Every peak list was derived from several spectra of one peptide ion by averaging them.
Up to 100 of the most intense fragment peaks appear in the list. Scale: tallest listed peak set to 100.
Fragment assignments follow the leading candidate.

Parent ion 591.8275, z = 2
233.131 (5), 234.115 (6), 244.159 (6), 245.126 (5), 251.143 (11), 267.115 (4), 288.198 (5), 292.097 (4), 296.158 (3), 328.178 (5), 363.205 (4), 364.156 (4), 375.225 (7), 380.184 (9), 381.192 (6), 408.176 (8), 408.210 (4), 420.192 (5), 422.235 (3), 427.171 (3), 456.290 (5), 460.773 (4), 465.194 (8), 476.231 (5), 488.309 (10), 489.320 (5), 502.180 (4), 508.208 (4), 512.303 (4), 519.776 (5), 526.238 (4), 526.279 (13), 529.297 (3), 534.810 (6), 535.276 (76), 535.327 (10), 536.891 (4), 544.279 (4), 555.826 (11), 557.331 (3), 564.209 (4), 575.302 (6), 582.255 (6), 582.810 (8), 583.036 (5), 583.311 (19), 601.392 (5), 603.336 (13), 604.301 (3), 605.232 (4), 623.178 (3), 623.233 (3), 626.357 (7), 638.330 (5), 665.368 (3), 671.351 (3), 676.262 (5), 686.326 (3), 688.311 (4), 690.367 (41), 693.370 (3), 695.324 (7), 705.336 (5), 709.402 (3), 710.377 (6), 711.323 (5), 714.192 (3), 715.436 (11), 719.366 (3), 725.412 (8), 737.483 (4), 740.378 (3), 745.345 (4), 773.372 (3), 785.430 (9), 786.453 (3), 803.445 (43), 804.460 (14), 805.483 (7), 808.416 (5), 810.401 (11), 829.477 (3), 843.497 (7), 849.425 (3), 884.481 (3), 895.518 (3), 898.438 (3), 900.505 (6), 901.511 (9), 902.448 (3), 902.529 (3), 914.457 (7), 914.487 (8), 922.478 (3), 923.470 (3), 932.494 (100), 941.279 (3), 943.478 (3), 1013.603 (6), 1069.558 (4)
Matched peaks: 375.225 = y3 +LSR | 488.309 = y4 +I | 603.336 = y5 +D | 690.367 = y6 +S | 803.445 = y7 +L | 932.494 = y8 +E | 1069.558 = y9 +H | 535.276 = y9++ | 251.143 = b2 +IH | 380.184 = b3 +E | 695.324 = b6 +LSD | 808.416 = b7 +I | 245.126 = y2-NH3 | 785.430 = y7-H2O | 914.487 = y8-H2O | 526.279 = y9-H2O++ | 233.131 = b2-H2O | 582.810 = p-H2O++ | 583.311 = p-NH3++ | 489.320 = y4 iso1 | 804.460 = y7 iso1
Top candidate: IHELSDILSR (prob. 99%)
Mods: none
Elemental formula: C51H87N15O17
Share of listed intensity explained: 52%
Bond coverage: 7 of 9
Order not fixed by the main ion series: L8-R10

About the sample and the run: The sample was taken from Zea mays. Fragmentation mode: CID.